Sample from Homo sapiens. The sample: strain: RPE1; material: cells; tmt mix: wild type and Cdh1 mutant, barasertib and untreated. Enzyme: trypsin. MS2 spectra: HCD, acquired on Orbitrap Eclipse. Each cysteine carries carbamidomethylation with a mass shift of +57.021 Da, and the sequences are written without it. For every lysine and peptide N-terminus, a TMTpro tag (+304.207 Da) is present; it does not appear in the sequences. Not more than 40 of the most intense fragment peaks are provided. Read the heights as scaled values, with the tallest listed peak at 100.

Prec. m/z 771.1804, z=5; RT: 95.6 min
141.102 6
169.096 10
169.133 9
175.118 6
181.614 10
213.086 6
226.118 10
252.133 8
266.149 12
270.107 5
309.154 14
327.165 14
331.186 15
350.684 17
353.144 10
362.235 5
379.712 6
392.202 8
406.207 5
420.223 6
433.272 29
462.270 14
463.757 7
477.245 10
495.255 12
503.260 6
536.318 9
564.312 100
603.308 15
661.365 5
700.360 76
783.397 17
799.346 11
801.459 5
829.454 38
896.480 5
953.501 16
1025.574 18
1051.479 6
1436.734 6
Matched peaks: 175.118 y1, 603.308 y5, 700.360 y6, 350.684 y6^2+, 1051.479 y9, 362.235 b1, 433.272 b2, 564.312 b3, 661.365 b4, 829.454 b6, 1025.574 b8, 783.397 y7-H3PO4, 392.202 y7-H3PO4^2+, 896.480 y8-H3PO4, 953.501 y9-H3PO4, 1436.734 y14-H3PO4, 536.318 a3, 801.459 a6, 141.102 internal PA-CO, 169.096 internal PA, 213.086 internal PD, 226.118 internal PAG, 252.133 internal PPG, 266.149 internal PPA, 270.107 internal PDG, 327.165 internal PAGT, 420.223 internal PAPPG, 462.270 internal PPAPV, 495.255 internal PAGTPA
Candidates: {"GAMPPAPVPAGTPAPPGPATMM[Oxidation]PDGTLGLT[Phospho]PPTTER": 0.50, "GAMPPAPVPAGTPAPPGPATM[Oxidation]MPDGTLGLT[Phospho]PPTTER": 0.40}
The doubt is over which residue is modified.
Taxon: Homo sapiens | Neutral mass: 3850.866 Da